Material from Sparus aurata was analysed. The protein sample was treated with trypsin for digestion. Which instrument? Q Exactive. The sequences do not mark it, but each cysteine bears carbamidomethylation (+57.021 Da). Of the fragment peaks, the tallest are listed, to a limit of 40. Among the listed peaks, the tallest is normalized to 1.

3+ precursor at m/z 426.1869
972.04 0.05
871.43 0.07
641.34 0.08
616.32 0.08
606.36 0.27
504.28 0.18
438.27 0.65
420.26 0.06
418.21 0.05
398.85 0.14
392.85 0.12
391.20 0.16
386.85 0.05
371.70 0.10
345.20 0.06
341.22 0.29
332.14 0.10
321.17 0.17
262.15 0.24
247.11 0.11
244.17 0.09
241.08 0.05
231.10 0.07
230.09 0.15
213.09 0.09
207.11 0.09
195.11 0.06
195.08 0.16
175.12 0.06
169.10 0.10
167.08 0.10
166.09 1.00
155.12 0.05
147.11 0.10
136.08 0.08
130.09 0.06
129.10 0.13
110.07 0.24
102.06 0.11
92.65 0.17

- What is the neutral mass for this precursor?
  First m/z − 1.00728, then × 3: 1275.539 Da.

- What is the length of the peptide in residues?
  10 amino acid residues.

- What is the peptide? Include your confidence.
  EEM[+15.9949]ETHLESR, probability 0.99

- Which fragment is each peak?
  y2	262.15
imm(H)	110.07
y4	504.28
y5^2	321.17
y3	391.20
a1	102.06
y6^2	371.70
y5	641.34
y7	871.43
a2	231.10
y1	175.12
b2-18	241.08

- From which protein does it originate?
  A kinase (PRKA) anchor protein 8-like (akap8l, A0A671TD72), residues 381 to 390.

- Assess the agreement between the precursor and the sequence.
  Compared with the calculated m/z (426.1873), the error amounts to -1.0 ppm.

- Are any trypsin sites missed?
  No site was missed.

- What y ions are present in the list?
  y1, y2, y3, y4, y5, y6 and y7.